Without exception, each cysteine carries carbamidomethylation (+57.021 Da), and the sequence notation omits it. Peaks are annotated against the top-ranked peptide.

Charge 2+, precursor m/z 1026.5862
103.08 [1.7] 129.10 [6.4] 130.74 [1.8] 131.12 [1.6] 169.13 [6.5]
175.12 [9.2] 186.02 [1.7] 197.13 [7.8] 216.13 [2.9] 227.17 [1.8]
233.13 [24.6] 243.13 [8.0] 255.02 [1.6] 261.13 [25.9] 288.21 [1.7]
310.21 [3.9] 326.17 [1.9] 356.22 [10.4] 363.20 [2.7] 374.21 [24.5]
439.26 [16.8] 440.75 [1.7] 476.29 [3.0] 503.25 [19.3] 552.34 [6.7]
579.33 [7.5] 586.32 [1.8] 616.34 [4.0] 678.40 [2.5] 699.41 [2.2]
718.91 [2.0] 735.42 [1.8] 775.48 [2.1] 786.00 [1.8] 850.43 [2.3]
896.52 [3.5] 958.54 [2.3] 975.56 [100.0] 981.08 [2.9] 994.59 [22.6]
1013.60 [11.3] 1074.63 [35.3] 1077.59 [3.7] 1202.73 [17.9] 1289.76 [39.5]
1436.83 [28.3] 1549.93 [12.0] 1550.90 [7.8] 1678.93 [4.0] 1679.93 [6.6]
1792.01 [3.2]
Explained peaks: 175.12: y_1 | 197.13: b_2-64 | 216.13: internal SK | 227.17: internal IL | 233.13: a_2 | 243.13: internal LE | 261.13: b_2 | 288.21: y_2 | 310.21: b_3-64 | 356.22: internal ILE | 363.20: internal FSK | 374.21: b_3 | 439.26: b_4-64 | 476.29: internal LFSK | 503.25: b_4 | 552.34: b_5-64 | 579.33: y_5 | 616.34: b_5 | 678.40: y_6 | 699.41: b_6-64 | 718.91: y_13^2 | 850.43: b_7 | 896.52: y_16^2 | 958.54: y_9-17 | 975.56: y_9 | 994.59: parent-64^2 | 1013.60: b_9-64 | 1074.63: y_10 | 1202.73: y_11 | 1289.76: y_12 | 1436.83: y_13 | 1549.93: y_14
Call: M[+15.9949]ILELFSKVPSLVGSFIR
Assignment confidence: secure
Mods: oxidation on M1; Formula: C96H158N22O25S; Monoisotopic mass: 2051.1489 Da; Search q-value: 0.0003; Protein match: Glutathione S-transferase omega-1 (GSTO1, P78417)

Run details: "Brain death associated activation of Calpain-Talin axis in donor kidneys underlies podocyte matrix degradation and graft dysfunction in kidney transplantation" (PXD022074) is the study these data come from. The sample was obtained from Homo sapiens. Protease used: trypsin. Instrument of acquisition: Q Exactive HF.